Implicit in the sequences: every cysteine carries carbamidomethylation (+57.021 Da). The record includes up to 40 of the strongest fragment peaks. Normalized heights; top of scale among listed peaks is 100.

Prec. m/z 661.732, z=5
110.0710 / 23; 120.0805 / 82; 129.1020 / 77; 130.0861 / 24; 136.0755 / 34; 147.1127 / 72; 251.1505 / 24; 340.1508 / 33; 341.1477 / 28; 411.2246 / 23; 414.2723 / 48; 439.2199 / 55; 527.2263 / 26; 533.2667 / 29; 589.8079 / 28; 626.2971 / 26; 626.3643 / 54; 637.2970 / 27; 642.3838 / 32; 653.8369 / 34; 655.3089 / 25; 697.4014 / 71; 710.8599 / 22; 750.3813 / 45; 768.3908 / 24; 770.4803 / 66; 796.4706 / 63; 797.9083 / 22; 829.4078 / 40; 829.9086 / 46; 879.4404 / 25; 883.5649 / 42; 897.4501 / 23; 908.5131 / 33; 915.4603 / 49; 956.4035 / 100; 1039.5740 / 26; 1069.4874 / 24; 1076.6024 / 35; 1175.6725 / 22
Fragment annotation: immonium H at 110.0710, y1-H2O at 129.1020, y1-NH3 at 130.0861, immonium Y at 136.0755, y1 at 147.1127, b2 at 251.1505, b7++ at 411.2246, b9++ at 533.2667, b10++ at 589.8079, b11++ at 653.8369, b12++ at 710.8599, y14++ at 829.4078, y14++ isotope at 829.9086
Assignment: IHDDIKVEDIQNQVEEALM(ox)KEGHYHVAK (high)
Modifications: oxidation on M19
Bond coverage: 8 of 27
Order not fixed by the main ion series: I1-H2, D3-V7, E8-D9, Q13-V14, E15-A27

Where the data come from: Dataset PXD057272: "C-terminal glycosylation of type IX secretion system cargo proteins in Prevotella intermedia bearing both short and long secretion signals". The sample was obtained from Prevotella intermedia ATCC 25611 = DSM 20706. The sample: strain: ATCC 25611; medium: brain-heart infusion and tryptic soy broth with hemin, vitamin K and cysteine; time: 24 h growth. The proteins had been digested by trypsin. Spectra from Orbitrap Fusion Lumos.